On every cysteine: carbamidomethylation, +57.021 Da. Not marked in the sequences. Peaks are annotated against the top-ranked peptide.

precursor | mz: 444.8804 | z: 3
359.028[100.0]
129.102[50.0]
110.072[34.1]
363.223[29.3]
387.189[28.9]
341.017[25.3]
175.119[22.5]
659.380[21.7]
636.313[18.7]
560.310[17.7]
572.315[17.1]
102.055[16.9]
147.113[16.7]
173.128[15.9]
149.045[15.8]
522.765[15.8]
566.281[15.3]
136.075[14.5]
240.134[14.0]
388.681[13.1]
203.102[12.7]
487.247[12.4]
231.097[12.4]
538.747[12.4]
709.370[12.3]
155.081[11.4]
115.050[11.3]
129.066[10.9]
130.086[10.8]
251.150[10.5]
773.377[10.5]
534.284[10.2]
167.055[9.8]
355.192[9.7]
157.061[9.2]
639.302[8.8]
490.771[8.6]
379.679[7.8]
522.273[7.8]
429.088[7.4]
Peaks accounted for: y1 at 175.119; y4 at 522.273; y5 at 636.313; y6 at 773.377; y6++ at 387.189; y8++ at 487.247; y9++ at 522.765; y10++ at 566.281; b2 at 115.050; y5-CH4SO at 572.315; y6-CH4SO at 709.370; y6-CH4SO++ at 355.192; y9-CH4SO++ at 490.771; y10-CH4SO++ at 534.284; immonium H at 110.072
Peptide call: GGSSASLHNSLM(ox)R (99%)
Modifications: oxidation on M12
Molecular formula: C52H89N19O20S
Calculated monoisotopic mass: 1331.6252 Da
Intensity explained: 33%
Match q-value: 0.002
Organism: Mus musculus

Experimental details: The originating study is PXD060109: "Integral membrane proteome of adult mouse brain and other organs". The origin of the sample is Mus musculus. Digestion enzyme: trypsin.